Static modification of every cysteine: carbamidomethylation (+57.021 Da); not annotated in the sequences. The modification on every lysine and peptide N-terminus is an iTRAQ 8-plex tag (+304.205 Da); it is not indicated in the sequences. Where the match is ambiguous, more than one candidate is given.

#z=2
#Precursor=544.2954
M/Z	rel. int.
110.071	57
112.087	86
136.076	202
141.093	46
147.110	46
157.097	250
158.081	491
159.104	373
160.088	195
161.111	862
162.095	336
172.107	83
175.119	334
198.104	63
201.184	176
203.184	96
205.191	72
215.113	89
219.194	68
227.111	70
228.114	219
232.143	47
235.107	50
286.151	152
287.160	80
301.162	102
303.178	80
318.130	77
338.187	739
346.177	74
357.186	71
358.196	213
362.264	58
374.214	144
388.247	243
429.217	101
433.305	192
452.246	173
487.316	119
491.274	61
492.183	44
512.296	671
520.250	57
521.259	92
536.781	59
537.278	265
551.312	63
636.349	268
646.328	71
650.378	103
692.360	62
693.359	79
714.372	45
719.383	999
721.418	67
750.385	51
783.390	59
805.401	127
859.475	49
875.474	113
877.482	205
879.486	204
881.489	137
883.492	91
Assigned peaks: 112.087 -> R-NH3 immonium | 136.076 -> Y immonium | 175.119 -> y1 | 215.113 -> y2-NH3 | 232.143 -> y2 | 286.151 -> y3-NH3 | 303.178 -> y3 | 357.186 -> y4-NH3 | 374.214 -> y4 | 452.246 -> b1 | 487.316 -> b2-CH4SO | 512.296 -> parent-CH4SO(2+) | 520.250 -> y5-NH3 | 537.278 -> y5 | 551.312 -> b2 | 636.349 -> y6 | 650.378 -> b3-CH4SO | 714.372 -> b3 | 721.418 -> b4-CH4SO
Call: M[Oxidation]VYAAGR
Probability correct: 99%
Mods: oxidation on M1; Monoisotopic mass: 1086.5799 Da; Precursor error: -3.3 ppm; Intensity explained: 28%; Bond coverage: 6 of 6; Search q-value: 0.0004; From protein: arginine--tRNA ligase (PHATRDRAFT_bd552, B7S469); Position in protein: 327-333; Precursor neutral mass: 1086.576 Da

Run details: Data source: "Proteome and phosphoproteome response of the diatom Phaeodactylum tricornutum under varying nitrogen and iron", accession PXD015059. Taxonomy: Phaeodactylum tricornutum. Proteins were proteolysed with trypsin. Analysis was carried out on LTQ Orbitrap Velos.